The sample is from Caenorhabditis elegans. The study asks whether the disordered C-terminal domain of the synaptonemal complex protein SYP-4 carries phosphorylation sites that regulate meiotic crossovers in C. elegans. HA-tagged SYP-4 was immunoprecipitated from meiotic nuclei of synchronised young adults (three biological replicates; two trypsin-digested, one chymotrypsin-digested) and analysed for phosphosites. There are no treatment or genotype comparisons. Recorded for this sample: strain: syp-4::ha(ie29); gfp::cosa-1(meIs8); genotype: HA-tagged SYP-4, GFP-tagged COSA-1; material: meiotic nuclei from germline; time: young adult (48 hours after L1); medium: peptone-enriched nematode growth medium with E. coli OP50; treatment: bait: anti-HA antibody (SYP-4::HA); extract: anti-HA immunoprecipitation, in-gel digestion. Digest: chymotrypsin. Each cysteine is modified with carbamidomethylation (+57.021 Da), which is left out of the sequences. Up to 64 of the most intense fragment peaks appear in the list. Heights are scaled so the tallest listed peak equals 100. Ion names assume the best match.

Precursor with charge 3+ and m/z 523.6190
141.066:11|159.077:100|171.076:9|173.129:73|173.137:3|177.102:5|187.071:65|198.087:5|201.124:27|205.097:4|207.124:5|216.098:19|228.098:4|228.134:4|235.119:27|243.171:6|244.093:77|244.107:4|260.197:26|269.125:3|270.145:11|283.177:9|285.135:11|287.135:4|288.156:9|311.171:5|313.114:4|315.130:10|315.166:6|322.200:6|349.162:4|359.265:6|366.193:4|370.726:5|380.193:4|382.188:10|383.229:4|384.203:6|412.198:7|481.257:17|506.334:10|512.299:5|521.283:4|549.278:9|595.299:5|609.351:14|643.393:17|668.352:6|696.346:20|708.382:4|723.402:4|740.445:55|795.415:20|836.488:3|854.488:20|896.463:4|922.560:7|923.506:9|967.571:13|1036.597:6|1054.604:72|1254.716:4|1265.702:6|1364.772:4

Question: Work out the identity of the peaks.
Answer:
| m/z | ion |
|---|---|
| 260.197 | y2 |
| 359.265 | y3 |
| 506.334 | y4 |
| 643.393 | y5 |
| 322.200 | y5²⁺ |
| 740.445 | y6 |
| 370.726 | y6²⁺ |
| 854.488 | y7 |
| 967.571 | y8 |
| 1054.604 | y9 |
| 1254.716 | y11 |
| 187.071 | b2 |
| 244.093 | b3 |
| 315.130 | b4 |
| 243.171 | y2-NH3 |
| 1036.597 | y9-H2O |
| 1364.772 | y13-H2O |
| 159.077 | a2 |
| 216.098 | a3 |
| 287.135 | a4 |
| 173.129 | internal SI-CO |
| 201.124 | internal SI |
| 207.124 | internal PH-CO |
| 228.134 | internal LN |
| 235.119 | internal PH |
| 270.145 | internal SIS-H2O |
| 285.135 | internal HF |
| 288.156 | internal SIS |
| 315.166 | internal SLN |
| 349.162 | internal NPH |
| 382.188 | internal PHF |
| 384.203 | internal HFV |
| 481.257 | internal PHFV |
| 512.299 | internal HFVK |
| 609.351 | internal PHFVK |

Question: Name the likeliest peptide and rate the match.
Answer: DAGASISLNPHFVKL, almost certain, 99%